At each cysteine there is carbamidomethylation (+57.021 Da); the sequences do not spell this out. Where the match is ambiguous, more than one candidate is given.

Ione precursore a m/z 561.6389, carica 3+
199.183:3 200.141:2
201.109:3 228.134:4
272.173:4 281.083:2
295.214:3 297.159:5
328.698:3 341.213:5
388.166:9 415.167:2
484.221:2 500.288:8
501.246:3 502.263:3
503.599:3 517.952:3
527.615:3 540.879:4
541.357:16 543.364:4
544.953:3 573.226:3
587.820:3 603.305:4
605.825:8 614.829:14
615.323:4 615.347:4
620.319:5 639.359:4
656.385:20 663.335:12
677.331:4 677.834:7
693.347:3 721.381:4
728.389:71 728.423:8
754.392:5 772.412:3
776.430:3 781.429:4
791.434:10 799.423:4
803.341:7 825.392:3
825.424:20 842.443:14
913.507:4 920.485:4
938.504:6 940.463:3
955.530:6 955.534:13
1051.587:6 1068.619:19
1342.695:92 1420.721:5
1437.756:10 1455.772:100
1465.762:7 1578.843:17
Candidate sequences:
1. NLINCLLADDLRPR (0.99)
Mods: only the fixed ones | Chemical formula: C71H123N23O22S | Monoisotopic mass: 1681.8934 Da | Precursor mass error: +0.9 ppm | Bond coverage: 9 of 13 | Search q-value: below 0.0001 | Precursor neutral mass: 1681.895 Da
Matched peaks: a2 (200.141) | b2 (228.134) | y2 (272.173) | y5(2+) (328.698) | b3 (341.213) | int(INC) (388.166) | y4 (541.357) | y10-18(2+) (605.825) | y10(2+) (614.829) | y5-17 (639.359) | y5 (656.385) | y11-17(2+) (663.335) | b6 (728.389) | y6-17 (754.392) | y13-17(2+) (776.430) | y7-17 (825.424) | y7 (842.443) | y8-17 (938.504) | y8 (955.530) | y9-17 (1051.587) | y9 (1068.619) | y11 (1342.695) | y12-18 (1437.756) | y12 (1455.772)

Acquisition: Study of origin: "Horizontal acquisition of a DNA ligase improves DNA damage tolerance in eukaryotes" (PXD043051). Sample source (organism): Adineta vaga. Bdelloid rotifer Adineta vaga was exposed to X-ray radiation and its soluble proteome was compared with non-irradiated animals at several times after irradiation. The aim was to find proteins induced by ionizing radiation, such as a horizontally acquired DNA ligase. The sample: material: whole animal soluble protein extract. The enzyme used for digestion was trypsin. Data were collected on timsTOF Pro.